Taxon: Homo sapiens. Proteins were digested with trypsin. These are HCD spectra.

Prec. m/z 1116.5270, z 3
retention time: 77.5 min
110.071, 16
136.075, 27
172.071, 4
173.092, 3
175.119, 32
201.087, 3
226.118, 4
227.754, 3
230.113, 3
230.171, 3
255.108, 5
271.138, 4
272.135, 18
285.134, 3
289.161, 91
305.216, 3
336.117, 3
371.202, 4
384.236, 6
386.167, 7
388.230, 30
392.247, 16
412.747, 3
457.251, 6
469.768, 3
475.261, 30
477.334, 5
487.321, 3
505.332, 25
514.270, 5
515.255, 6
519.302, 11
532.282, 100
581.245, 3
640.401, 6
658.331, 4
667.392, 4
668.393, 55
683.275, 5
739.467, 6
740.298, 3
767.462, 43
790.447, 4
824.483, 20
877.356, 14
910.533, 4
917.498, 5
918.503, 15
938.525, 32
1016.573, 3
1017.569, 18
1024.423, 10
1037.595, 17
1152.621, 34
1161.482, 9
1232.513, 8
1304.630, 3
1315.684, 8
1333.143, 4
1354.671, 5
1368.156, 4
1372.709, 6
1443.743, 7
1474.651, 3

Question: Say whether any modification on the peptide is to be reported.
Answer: Yes, the peptide carries a TMTpro tag on the N-terminus and trioxidation on C23.

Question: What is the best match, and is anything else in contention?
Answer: (+304.21)-SIYVGNVDYGATAEELEAHFHGC(+47.98)GSVNR [90%]

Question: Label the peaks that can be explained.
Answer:
ion	m/z
y1	175.12
y2	289.16
y3	388.23
y4	475.26
y5	532.28
y6	683.28
y7	740.30
y8	877.36
y9	1024.42
y10	1161.48
y10++	581.25
y11	1232.51
y13	1474.65
b1	392.25
b2	505.33
b3	668.39
b4	767.46
b5	824.48
b6	938.53
b7	1037.60
b8	1152.62
b9	1315.68
b10	1372.71
b11	1443.74
b21++	1304.63
b22++	1333.14
y2-NH3	272.14
y3-NH3	371.20
y4-H2O	457.25
y5-H2O	514.27
y5-NH3	515.26
b2-H2O	487.32
a2	477.33
a3	640.40
a4	739.47
a6	910.53
int. GN	172.07
int. AT	173.09
int. AE	201.09
int. GAT	230.11
int. VGN	271.14
int. HF	285.13
int. DYG	336.12
int. GNVD	386.17
Imm-H	110.07
Imm-Y	136.08
cleaved tag	305.22

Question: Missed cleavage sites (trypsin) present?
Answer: Missed cleavages: none.

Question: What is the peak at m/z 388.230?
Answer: m/z 388.230 is due to y3, that is, the last 3 residues (VNR), charge 1+.